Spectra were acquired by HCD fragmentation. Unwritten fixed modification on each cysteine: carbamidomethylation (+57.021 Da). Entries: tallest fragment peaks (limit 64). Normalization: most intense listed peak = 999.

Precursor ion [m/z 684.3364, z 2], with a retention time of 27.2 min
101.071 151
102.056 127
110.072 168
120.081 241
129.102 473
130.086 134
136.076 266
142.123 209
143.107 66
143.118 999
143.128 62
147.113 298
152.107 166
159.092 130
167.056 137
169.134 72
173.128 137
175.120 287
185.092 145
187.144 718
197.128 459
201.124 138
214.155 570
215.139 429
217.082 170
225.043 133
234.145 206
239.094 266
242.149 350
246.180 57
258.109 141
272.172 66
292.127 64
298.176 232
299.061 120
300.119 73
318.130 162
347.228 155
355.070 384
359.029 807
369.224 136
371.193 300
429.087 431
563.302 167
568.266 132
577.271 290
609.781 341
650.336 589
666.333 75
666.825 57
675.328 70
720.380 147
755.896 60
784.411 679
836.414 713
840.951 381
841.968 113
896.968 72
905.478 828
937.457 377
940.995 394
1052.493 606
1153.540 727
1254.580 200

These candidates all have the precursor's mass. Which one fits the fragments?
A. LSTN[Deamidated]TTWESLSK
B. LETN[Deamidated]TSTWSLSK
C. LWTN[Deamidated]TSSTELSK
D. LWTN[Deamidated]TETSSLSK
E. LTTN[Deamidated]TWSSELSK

LTTN[Deamidated]TWSSELSK, labeled E. Totals of matched b and y ions: 6 for A, 4 for B, 4 for C, 4 for D and 12 for E.

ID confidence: high, 99%
Annotation: 1153.540 y10; 187.144 a2; 836.414 y7; 1052.493 y9; 650.336 y6; 129.102 y1-H2O; 197.128 b2-H2O; 215.139 b2; 937.457 y8; 147.113 y1; 577.271 y10++; 298.176 b3-H2O; 234.145 y2; 1254.580 y11; 563.302 y5; 318.130 TTN[Deamidated] internal; 347.228 y3; 130.086 y1-NH3; 568.266 y10-H2O++; 159.092 imm W; 102.056 imm E; 300.119 TTN[Deamidated]-H2O internal; 675.328 p-H2O++